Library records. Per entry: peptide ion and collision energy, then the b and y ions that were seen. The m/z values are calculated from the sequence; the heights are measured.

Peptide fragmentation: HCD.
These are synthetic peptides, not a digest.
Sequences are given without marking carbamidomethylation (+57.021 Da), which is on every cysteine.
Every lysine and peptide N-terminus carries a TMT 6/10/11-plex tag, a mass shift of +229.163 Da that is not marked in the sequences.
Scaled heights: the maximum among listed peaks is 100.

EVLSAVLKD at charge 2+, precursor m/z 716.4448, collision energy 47
359.2128	100	b1
458.2812	45	b2
491.3027	18	y2
571.3653	22	b3
604.3867	12	y3
658.3973	27	b4
703.4551	6	y4
729.4344	22	b5
828.5028	10	b6
941.5869	5	b7

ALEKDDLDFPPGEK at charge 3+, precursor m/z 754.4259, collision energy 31
301.2073	4	b1
330.1999	6	y4 2+
376.2757	8	y1
378.7263	38	y5 2+
414.2914	2	b2
450.7996	1	b4 2+
452.2605	1	y6 2+
505.3183	2	y2
508.3130	17	b5 2+
543.3340	2	b3
562.3398	5	y3
565.8265	52	b6 2+
622.3685	7	b7 2+
659.3926	32	y4
679.8820	100	b8 2+
753.4162	44	b9 2+
756.4453	43	y5
801.9426	15	b10 2+
859.9719	3	y11 2+
903.5137	33	y6
924.4932	2	y12 2+
943.5010	3	b13 2+
981.0352	3	y13 2+
1018.5406	4	y7
1130.6458	3	b6
1131.6248	13	y8
1243.7299	1	b7
1246.6517	4	y9
1358.7567	11	b8
1505.8252	10	b9

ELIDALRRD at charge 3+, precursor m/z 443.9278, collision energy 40
223.6271	1	y3 2+
280.1692	3	y4 2+
290.1459	9	y2
315.6877	100	y5 2+
359.2128	83	b1
373.2012	3	y6 2+
429.7432	3	y7 2+
472.2969	84	b2
486.2853	10	y8 2+
520.8187	4	b7 2+
585.3809	13	b3
630.3682	4	y5
700.4079	37	b4
745.3951	1	y6
771.4450	3	b5

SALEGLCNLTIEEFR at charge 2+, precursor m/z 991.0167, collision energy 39
175.1190	54	y1
317.2022	72	b1
322.1874	100	y2
388.2393	94	b2
451.2299	43	y3
501.3234	65	b3
580.2725	13	y4
630.3660	78	b4
687.3875	55	b5
693.3566	15	y5
794.4043	19	y6
800.4716	52	b6
907.4883	9	y7
960.5022	24	b7
1021.5313	12	y8
1074.5452	31	b8
1181.5619	23	y9
1187.6292	18	b9
1288.6769	12	b10
1294.6460	7	y10
1351.6675	48	y11
1480.7101	19	y12
1593.7941	5	y13
1664.8312	8	y14

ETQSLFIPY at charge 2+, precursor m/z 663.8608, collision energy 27
182.0812	5	y1
279.1339	100	y2
392.2180	3	y3
460.2605	1	b2
588.3190	2	b3
675.3511	6	b4
788.4351	27	b5
935.5035	73	b6
1048.5876	95	b7
1145.6404	3	b8

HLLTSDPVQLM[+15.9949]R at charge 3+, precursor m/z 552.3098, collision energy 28
175.1190	13	y1
184.1182	2	b1 2+
240.6602	13	b2 2+
297.2023	16	b3 2+
322.1544	5	y2
347.7261	16	b4 2+
367.2291	74	b1
380.2127	43	y6 2+
391.2421	6	b5 2+
435.2384	14	y3
437.7262	2	y7 2+
448.7556	47	b6 2+
480.3132	100	b2
497.2820	5	b7 2+
563.2970	49	y4
593.3973	53	b3
662.3654	23	y5
694.4449	12	b4
759.4182	59	y6
781.4769	6	b5
874.4451	8	y7
896.5039	56	b6
961.4772	10	y8
1062.5248	9	y9
1092.6251	4	b8

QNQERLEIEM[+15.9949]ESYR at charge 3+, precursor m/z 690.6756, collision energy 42
175.1190	100	y1
338.1823	18	y2
358.2288	45	b1
425.2143	49	y3
443.2406	31	b5 2+
472.2717	32	b2
499.7827	11	b6 2+
554.2569	18	y4
564.3040	76	b7 2+
600.3303	30	b3
620.8460	32	b8 2+
685.3673	84	b9 2+
729.3729	23	b4